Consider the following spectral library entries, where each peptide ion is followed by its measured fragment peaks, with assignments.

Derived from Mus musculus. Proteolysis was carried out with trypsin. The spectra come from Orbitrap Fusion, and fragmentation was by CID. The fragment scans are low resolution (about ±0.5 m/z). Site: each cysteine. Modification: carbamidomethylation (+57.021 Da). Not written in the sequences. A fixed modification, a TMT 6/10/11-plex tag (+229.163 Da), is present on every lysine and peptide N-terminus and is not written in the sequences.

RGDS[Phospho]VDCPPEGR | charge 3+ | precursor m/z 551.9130
929.26 / 2 <y8>
831.74 / 1
830.37 / 3 <y7>
716.43 / 3 <y6 isotope>
715.30 / 11 <y6>
711.81 / 2 <b10²⁺>
698.18 / 2
663.04 / 5 <b10-H3PO4²⁺>
628.81 / 2
546.09 / 9 <parent-H2O³⁺>
543.21 / 1
540.79 / 1
539.78 / 2
536.76 / 2
530.44 / 2
527.43 / 8
525.51 / 6
524.18 / 1
523.07 / 2
520.44 / 3
519.38 / 100 <parent-H3PO4³⁺>
518.52 / 2
516.46 / 3
513.39 / 10
507.66 / 2
503.07 / 10
501.32 / 3 <b7-H3PO4²⁺>
497.90 / 1
487.50 / 1
470.53 / 18 <b6²⁺>
469.75 / 2
455.56 / 1
421.41 / 10 <b6-H3PO4²⁺>
412.21 / 1
364.29 / 1
363.68 / 8 <b5-H3PO4²⁺>
324.24 / 2
314.14 / 7 <b4-H3PO4²⁺>
279.80 / 5 <b3²⁺>
232.18 / 3 <y2>
Probability: 99%